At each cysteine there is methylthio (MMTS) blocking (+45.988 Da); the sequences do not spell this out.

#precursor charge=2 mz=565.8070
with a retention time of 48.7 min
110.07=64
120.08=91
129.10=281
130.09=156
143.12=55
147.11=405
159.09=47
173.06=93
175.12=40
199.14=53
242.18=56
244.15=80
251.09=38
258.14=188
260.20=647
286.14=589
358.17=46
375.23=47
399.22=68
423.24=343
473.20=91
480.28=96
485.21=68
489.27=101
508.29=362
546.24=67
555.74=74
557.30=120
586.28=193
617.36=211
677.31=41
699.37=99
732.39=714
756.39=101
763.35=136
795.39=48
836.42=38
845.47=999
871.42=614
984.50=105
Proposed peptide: DGIIDKNDLK, 0.99
Monoisotopic mass: 1129.5979 Da; Error: +1.4 ppm; Intensity explained: 80%; Source protein: EF-hand domain-containing protein (HPBE_LOCUS6372, A0A183FHT1); Protein positions: 77-86; Stretches of unproven order: G2-I3
Identified fragments:
147.11,y1
260.20,y2
375.23,y3
489.27,y4
617.36,y5
732.39,y6
845.47,y7
423.24,y7(2+)
508.29,y9(2+)
286.14,b3
399.22,b4
756.39,b7
871.42,b8
984.50,b9
129.10,y1-18
130.09,y1-17
242.18,y2-18
258.14,a3
358.17,internal-DKN
473.20,internal-DKND

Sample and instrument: Source species: Heligmosomoides polygyrus bakeri. Conditions of this sample: material: excretory-secretory products; time: L4 stage (6 days post infection). Cleaved with trypsin. Spectrometer: LTQ Orbitrap Elite.